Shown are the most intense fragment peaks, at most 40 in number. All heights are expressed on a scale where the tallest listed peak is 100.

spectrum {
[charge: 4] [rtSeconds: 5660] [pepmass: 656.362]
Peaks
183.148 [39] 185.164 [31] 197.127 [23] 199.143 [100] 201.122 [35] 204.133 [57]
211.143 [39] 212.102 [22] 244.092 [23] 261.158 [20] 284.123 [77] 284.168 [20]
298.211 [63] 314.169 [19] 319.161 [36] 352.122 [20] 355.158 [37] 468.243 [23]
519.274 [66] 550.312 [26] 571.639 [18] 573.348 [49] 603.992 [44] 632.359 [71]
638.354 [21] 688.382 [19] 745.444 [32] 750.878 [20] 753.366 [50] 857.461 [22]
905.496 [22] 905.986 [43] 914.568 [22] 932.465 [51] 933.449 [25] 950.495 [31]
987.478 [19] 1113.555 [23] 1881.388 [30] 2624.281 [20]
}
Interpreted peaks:
| m/z | ion |
|---|---|
| 204.133 | y2 |
| 319.161 | y3 |
| 519.274 | y5 |
| 632.359 | y6 |
| 745.444 | y7 |
| 688.382 | y13(2+) |
| 199.143 | b2 |
| 298.211 | b3 |
| 284.123 | internal PGE |
| 314.169 | internal EAL |
| 355.158 | internal PGEA |
| 468.243 | internal PGEAL |
Sequence: VVVLPLTSHVDSLYPGEALITVDGK 90%
Formula: C120H196N28O37
Matched intensity: 43%
Cleavages seen: 8 of 24
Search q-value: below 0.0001
Residues the ladder does not order: L4-S12, L13-A18, T21-V22, G24-K25

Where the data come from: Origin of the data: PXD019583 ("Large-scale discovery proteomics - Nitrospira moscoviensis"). The sample originates from Nitrospira moscoviensis. Proteins were proteolysed with trypsin. MS used: Q Exactive.